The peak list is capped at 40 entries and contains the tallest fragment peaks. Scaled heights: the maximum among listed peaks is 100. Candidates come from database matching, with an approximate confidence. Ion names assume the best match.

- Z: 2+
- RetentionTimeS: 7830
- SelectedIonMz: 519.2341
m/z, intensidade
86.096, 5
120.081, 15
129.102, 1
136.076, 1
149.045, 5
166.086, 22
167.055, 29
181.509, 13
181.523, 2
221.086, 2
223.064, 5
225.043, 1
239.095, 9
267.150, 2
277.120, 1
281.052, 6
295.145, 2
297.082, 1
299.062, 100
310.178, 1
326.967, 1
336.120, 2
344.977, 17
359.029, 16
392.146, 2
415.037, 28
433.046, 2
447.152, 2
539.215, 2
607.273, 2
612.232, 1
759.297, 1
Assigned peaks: 86.096 immonium L/I, 120.081 immonium F, 136.076 immonium Y, 166.086 y(1), 267.150 a(2), 295.145 b(2), 539.215 b(4), 759.297 b(6)
Candidates:
1. FFEDYGLF [moderate]
Precursor neutral mass: 1036.454 Da

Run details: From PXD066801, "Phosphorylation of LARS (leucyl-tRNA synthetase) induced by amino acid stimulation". The sample was prepared from Homo sapiens. Recorded for this sample: strain: HEK293T; material: cells; genotype: overexpression of FLAG-tagged LARS; extract: anti-FLAG affinity purification, in-gel digest of LARS band. The protease here was trypsin. MS used: Orbitrap Eclipse.